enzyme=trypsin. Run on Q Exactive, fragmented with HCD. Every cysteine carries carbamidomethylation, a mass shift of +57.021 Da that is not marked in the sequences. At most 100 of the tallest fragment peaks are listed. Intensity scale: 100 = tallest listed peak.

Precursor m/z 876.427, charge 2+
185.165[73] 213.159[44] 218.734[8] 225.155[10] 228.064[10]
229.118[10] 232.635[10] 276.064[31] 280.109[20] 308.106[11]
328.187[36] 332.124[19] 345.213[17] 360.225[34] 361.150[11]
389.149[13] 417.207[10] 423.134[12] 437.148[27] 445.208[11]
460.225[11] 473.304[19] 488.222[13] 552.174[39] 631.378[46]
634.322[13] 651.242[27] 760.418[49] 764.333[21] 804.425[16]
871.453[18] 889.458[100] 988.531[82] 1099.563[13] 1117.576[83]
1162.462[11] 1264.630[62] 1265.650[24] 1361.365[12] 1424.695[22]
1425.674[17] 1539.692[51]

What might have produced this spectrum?
VLDCFEVEEGTLNVK
Reliability: secure, 99%

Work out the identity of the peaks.
185.165 is a2, 213.159 is b2, 229.118 is internal LD, 276.064 is internal DC, 280.109 is internal CF-CO, 308.106 is internal CF, 328.187 is b3, 360.225 is y3, 389.149 is internal LDC, 423.134 is internal DCF, 437.148 is internal CFE, 460.225 is a4, 473.304 is y4, 488.222 is b4, 552.174 is internal DCFE, 631.378 is y6, 760.418 is y7, 764.333 is b6, 871.453 is y8-H2O, 889.458 is y8, 988.531 is y9, 1099.563 is y10-H2O, 1117.576 is y10, 1264.630 is y11, 1424.695 is y12, 1539.692 is y13

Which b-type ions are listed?
b2, b3, b4 and b6.

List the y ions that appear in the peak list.
y3, y4, y6, y7, y8, y9, y10, y11, y12 and y13.